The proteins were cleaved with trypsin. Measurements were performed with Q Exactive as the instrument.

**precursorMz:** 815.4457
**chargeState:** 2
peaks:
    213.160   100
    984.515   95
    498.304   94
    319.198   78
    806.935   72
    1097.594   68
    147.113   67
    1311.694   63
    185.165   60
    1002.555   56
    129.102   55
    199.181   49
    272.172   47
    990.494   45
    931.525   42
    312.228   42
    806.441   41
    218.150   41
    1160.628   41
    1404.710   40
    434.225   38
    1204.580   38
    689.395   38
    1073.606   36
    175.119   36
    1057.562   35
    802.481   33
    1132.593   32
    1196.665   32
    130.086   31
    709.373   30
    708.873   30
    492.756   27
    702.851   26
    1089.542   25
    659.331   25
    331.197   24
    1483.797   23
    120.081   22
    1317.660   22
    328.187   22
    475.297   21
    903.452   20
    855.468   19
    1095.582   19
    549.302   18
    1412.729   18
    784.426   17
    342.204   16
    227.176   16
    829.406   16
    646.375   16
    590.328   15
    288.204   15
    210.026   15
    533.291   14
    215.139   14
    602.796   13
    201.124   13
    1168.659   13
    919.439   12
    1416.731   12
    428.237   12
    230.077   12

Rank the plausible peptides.
RLIDQSAAEIVDTAK
Confidence in the match: 0.99

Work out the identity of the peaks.
y(1)-H2O 129.102 | y(1)-NH3 130.086 | y(1) 147.113 | internal IV-CO 185.165 | internal LI-CO 199.181 | y(2)-NH3 201.124 | internal IV 213.160 | y(2) 218.150 | internal LI 227.176 | y(3) 319.198 | internal IVD 328.187 | internal LID 342.204 | b(8)^2 428.237 | y(4) 434.225 | b(9)^2 492.756 | b(4) 498.304 | y(5) 533.291 | b(10)^2 549.302 | b(11)-NH3^2 590.328 | y(6) 646.375 | b(7) 784.426 | p-H2O^2 806.441 | p-NH3^2 806.935 | b(8) 855.468 | b(9) 984.515 | b(10) 1097.594 | y(11) 1132.593 | b(11) 1196.665 | b(12) 1311.694 | b(13) 1412.729

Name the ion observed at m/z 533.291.
The peak at m/z 533.291 is y(5): the last 5 residues (VDTAK), charge 1+.

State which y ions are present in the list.
y1, y2, y3, y4, y5, y6 and y11.